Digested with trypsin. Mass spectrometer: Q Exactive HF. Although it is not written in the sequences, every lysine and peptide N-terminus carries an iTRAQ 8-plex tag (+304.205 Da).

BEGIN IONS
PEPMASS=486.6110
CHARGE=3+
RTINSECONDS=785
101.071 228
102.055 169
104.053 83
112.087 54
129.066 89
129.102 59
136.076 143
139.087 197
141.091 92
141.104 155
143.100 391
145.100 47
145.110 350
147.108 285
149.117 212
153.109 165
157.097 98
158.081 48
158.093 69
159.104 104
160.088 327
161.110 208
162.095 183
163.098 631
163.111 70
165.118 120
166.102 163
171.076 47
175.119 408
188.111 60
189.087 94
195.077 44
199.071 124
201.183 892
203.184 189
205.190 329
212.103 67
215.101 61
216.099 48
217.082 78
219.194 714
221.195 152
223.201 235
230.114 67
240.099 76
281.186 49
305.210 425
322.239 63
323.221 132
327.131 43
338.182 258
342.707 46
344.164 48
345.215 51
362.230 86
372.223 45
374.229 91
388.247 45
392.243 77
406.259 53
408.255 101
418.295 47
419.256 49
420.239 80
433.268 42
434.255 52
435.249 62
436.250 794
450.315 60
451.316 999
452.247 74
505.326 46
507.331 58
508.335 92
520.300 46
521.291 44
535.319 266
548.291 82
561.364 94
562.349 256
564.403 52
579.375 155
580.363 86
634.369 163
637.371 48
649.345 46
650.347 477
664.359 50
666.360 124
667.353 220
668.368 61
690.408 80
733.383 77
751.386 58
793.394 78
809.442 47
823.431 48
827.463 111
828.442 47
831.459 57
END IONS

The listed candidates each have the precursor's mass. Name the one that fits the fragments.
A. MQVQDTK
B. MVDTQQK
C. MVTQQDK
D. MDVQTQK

B.

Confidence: 0.99
Peak identities:
immonium Q	101.071
immonium M	104.053
whole tag	305.210
a1	408.255
b1	436.250
y1	451.316
a2	507.331
b2	535.319
y2-H2O	561.364
y2-NH3	562.349
y2	579.375
b3	650.347
y3-NH3	690.408
b4-H2O	733.383
b4	751.386